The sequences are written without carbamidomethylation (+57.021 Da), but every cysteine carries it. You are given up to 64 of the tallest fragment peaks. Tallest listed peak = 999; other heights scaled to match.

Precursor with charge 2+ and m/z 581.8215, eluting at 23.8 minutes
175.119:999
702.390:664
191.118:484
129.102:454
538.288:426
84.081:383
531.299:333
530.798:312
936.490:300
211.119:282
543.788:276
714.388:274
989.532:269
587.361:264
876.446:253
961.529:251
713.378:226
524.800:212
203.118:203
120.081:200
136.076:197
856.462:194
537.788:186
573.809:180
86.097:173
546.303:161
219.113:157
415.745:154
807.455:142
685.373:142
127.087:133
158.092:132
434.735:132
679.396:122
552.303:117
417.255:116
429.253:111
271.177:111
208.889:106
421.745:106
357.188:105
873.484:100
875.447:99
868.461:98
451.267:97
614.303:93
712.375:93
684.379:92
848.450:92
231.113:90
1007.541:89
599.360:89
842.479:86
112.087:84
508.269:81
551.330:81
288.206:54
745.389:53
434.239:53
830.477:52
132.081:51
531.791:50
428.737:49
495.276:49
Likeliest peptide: AREQQVYLR
ID confidence: high, 99%
Monoisotopic mass: 1161.6255 Da
Backbone bonds with an ion: 5 of 8
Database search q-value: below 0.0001
Precursor neutral mass: 1161.628 Da
Peaks accounted for:
ion	m/z
y1	175.12
y2	288.21
y3	451.27
y8^2	546.30
b3	357.19
b6	712.38
b7	875.45
y1-NH3	158.09
y2-NH3	271.18
y3-NH3	434.24
y8-NH3^2	537.79
b2-NH3	211.12
a6	684.38
imm(L/I)	86.10
imm(R-NH3)	112.09
imm(Y)	136.08

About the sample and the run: In terms of species, the sample is from Burkholderia sp. H5.7(2011). Sample conditions: strain: SRS-46; genome: SAMN08567954; material: cells; treatment: untreated (no uranium); dose: 0 µM uranium; time: 1 day; medium: 4 M medium with 0.04% yeast extract. Protein digestion was performed with trypsin. These spectra were measured on Q Exactive.